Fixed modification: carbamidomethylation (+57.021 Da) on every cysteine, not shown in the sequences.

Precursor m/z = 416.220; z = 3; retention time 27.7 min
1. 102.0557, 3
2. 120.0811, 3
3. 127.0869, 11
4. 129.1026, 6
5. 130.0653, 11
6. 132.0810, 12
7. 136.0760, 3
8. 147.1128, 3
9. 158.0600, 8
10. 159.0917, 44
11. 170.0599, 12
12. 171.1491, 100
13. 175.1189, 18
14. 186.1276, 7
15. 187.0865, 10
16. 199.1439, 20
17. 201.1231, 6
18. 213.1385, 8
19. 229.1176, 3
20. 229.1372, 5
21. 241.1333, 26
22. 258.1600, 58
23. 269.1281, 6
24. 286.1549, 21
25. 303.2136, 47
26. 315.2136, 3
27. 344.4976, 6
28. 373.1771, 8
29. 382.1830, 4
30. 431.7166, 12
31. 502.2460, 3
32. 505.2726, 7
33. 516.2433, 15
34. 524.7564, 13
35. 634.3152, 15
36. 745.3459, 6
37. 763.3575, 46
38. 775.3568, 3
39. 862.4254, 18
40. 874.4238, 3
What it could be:
1) VVWVEESDKR [99%]
Modified residues: none | Monoisotopic mass: 1245.6354 Da | Share of listed intensity explained: 76% | Backbone bonds with an ion: 7 of 9 | From protein: ATP-dependent RNA helicase DDX3X (DDX3X, O00571) | Residues: 419-428 | Precursor neutral mass: 1245.638 Da | Residues whose order the peaks leave open: S7-D8
Fragment annotation: y1+ 175.1189 | y2+ 303.2136 | y4+ 505.2726 | y5+ 634.3152 | y6+ 763.3575 | y6++ 382.1830 | y7+ 862.4254 | y7++ 431.7166 | y8++ 524.7564 | b2+ 199.1439 | y6-H2O+ 745.3459 | y6-H2O++ 373.1771 | y8-NH3++ 516.2433 | a2+ 171.1491 | int(VE-CO) 201.1231 | int(VE) 229.1176 | int(VW-CO) 258.1600 | int(VW) 286.1549 | immonium E 102.0557 | immonium W 159.0917

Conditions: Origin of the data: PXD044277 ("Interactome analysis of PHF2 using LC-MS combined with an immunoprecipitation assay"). The sample derives from Homo sapiens. Sample conditions: strain: HepG2; material: cells; genotype: overexpression of Flag/SBP-tagged PHF2; extract: anti-Flag affinity pull-down; treatment: bait: Flag/SBP-PHF2. Protein cleavage by trypsin. Measured on Q Exactive (HCD).